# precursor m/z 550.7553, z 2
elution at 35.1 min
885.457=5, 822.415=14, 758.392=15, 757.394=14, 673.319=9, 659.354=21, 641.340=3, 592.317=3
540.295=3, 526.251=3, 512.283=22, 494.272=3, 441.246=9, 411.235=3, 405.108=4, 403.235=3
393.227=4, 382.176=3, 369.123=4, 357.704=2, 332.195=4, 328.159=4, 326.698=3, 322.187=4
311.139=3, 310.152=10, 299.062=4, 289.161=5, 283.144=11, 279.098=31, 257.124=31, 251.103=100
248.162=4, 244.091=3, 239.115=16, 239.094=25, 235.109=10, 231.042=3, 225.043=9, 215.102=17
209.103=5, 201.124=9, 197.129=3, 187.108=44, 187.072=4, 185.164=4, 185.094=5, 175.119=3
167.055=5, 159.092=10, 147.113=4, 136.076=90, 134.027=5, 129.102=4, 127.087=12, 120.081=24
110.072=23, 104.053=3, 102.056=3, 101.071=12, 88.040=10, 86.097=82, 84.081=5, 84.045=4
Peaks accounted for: a2 251.103; Imm-Y 136.076; Imm-L/I 86.097; y2 257.124; b2 279.098; Imm-F 120.081; Imm-H 110.072; y5 512.283; y6 659.354; y2-H2O 239.115; y7 822.415; internal YF-CO 283.144; y3-H2O 310.152; a1 88.040; y4 441.246; internal AH 209.103; y3 328.159; internal LAH 322.187; internal FAL 332.195; internal ALAH 393.227; y5-H2O 494.272; internal YF 311.139; y6-H2O 641.340; internal YFA 382.176; internal FALA 403.235; y1-H2O 102.056
Sequence: DYYFALAHT, 99%
Chemical formula: C53H69N11O15
Precursor error: -1.3 ppm
Intensity explained: 65%

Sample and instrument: The sample material stems from Homo sapiens. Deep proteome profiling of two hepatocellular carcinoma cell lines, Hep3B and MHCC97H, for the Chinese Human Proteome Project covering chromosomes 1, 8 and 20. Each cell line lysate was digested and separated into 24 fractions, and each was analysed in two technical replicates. Conditions of this sample: run type: fraction series; strain: Hep3B; material: cells; health: hepatocellular carcinoma; method: Q Exactive, data-dependent LC-MS/MS; fraction: fraction 4. Fragmentation was done with HCD.